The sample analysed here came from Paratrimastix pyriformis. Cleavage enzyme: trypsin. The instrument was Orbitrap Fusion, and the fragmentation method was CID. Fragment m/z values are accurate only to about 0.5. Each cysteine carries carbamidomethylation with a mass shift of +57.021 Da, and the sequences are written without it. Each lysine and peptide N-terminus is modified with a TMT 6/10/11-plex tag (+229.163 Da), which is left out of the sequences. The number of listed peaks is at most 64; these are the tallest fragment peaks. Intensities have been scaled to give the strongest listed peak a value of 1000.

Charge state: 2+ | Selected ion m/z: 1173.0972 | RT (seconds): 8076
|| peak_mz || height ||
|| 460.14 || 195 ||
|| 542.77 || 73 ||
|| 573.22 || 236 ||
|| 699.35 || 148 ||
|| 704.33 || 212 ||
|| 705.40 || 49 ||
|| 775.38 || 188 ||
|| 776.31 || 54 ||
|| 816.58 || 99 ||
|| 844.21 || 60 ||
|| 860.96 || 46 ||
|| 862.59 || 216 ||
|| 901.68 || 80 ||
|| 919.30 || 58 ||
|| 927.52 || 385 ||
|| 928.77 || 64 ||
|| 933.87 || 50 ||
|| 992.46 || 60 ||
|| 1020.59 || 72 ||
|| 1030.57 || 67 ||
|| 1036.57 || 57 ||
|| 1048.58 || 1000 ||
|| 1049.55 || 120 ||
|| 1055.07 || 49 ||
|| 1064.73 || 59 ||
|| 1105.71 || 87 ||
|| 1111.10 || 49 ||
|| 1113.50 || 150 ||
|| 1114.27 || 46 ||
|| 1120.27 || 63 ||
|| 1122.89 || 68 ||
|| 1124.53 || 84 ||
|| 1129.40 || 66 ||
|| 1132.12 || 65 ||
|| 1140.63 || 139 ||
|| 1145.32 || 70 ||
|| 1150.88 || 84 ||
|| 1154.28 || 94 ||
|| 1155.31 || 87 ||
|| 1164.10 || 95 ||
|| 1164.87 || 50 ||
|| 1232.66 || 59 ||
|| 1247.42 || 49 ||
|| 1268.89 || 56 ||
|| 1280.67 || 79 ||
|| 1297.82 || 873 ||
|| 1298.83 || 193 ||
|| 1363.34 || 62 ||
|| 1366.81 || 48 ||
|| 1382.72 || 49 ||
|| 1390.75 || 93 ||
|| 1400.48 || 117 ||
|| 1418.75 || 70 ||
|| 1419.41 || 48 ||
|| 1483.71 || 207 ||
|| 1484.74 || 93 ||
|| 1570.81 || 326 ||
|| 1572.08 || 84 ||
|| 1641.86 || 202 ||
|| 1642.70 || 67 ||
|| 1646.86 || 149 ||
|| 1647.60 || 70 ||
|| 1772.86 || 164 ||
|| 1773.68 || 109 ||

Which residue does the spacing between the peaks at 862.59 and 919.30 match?
They sit 56.71 apart, and that matches glycine (G) (residue mass 57.02).

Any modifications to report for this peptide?
No, none.

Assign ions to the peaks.
460.14 [b2], 573.22 [b3], 699.35 [y6], 704.33 [b4], 705.40 [b4 M+1], 775.38 [b5], 776.31 [b5 M+1], 862.59 [b6], 919.30 [b7], 927.52 [y8], 1020.59 [a8], 1030.57 [b8-H2O], 1048.58 [b8], 1049.55 [b8 M+1], 1113.50 [y9], 1164.10 [parent-H2O(2+)], 1232.66 [b10], 1280.67 [y11-NH3], 1297.82 [y11], 1298.83 [y11 M+1], 1390.75 [a11], 1418.75 [b11], 1483.71 [y13], 1484.74 [y13 M+1], 1570.81 [y14], 1641.86 [y15], 1642.70 [y15 M+1], 1646.86 [b13], 1772.86 [y16], 1773.68 [y16 M+1]

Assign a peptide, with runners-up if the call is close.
{"TEIMASGEPSWPMPVNITR": "99%"}